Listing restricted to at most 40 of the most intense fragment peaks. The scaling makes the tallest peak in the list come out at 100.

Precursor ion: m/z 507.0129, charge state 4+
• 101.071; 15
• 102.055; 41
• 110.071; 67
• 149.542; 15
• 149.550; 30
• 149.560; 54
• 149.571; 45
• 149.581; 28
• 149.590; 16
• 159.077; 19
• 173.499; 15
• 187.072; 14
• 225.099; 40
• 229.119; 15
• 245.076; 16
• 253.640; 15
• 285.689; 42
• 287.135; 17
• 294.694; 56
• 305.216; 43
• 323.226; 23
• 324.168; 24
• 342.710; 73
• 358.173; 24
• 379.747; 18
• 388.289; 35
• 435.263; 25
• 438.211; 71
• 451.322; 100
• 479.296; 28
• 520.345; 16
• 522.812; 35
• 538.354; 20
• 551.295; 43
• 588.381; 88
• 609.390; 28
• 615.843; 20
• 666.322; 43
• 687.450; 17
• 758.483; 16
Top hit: HSVNLDEGESAQAVHK(+304.21)
Confidence: 99%
Modified residues: a TMTpro tag on K16 | Molecular formula: C79[13C]7H138N24[15N]2O30 | Theoretical neutral mass: 2024.0248 Da | Precursor error: -1.1 ppm | Cleavages seen: 12 of 15 | Protein: Proliferation marker protein Ki-67 (Mki67, E9PVX6) | Protein's organism: Mus musculus | Precursor neutral mass: 2024.022 Da | Order taken from the database: H1-S2, G8-E9, A11-Q12
Fragment ions:
m/z 451.32: y1
m/z 588.38: y2
m/z 294.69: y2++
m/z 687.45: y3
m/z 758.48: y4
m/z 379.75: y4++
m/z 479.30: y6++
m/z 522.81: y7++
m/z 615.84: y9++
m/z 225.10: b2
m/z 324.17: b3
m/z 438.21: b4
m/z 551.30: b5
m/z 666.32: b6
m/z 435.26: y5-NH3++
m/z 159.08: internal-SA
m/z 187.07: internal-EG
m/z 229.12: internal-LD
m/z 245.08: internal-DE
m/z 287.14: internal-SAQ
m/z 358.17: internal-SAQA
m/z 101.07: imm. Q
m/z 102.06: imm. E
m/z 110.07: imm. H
m/z 305.22: whole tag

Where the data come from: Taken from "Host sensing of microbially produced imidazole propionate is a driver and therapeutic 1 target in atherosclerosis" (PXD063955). Organism: Mus musculus. Proteolysis: trypsin. MS/MS on Orbitrap Fusion, fragmentation by HCD.